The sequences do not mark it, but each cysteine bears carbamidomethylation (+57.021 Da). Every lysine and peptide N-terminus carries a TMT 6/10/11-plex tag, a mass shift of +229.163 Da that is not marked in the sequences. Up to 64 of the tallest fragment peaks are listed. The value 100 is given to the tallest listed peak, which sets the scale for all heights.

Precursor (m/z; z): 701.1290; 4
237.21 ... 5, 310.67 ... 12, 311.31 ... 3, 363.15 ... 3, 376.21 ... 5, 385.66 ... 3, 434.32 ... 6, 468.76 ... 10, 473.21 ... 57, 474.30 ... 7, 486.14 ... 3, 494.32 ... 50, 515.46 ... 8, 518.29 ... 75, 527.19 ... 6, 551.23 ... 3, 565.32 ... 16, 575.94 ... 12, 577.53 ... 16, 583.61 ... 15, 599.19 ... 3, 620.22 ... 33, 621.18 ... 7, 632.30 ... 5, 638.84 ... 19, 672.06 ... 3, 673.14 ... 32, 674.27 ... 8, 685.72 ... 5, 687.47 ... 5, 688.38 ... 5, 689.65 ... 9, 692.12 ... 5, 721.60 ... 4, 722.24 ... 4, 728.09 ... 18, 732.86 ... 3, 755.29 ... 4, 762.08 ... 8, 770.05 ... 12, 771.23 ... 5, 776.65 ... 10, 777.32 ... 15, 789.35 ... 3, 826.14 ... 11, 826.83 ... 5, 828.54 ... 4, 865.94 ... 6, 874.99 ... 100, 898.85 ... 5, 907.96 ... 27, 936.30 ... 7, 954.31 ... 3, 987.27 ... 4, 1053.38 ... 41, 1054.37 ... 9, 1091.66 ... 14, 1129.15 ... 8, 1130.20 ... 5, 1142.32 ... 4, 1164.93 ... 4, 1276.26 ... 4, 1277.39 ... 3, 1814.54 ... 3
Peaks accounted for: y2++ (237.21), y3++ (310.67), y1+ (376.21), y2+ (473.21), y2+ iso1 (474.30), y7++ (494.32), y8++ or b9++ (575.94), y3+ (620.22), y3+ iso1 (621.18), b4+ (673.14), b4+ iso1 (674.27), y10++ (689.65), y11++ or b12++ (770.05), y12++ or b13++ (826.14), y13-H2O++ (865.94), y13++ (874.99), b14-H2O++ (898.85), b14++ (907.96), b7-H2O+ (936.30), b7+ (954.31), y7+ (987.27), b8+ (1053.38), b8+ iso1 (1054.37), b18++ (1091.66), b19++ (1164.93)
Best hit: VQTDPPSVPICDLYPNGVFPK
Probability: 99%
Explained intensity: 59%; Protein match: Methionine aminopeptidase 2 (Metap2, O08663); Residues the ladder does not order: V1-D4, P5-S7, P9-C11, D12-Y14, P15-V18

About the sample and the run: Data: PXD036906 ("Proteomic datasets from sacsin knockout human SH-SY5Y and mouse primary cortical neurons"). Source species: Mus musculus. The sample was digested using trypsin. MS/MS fragmentation: CID. Fragment tolerance: 0.5 m/z.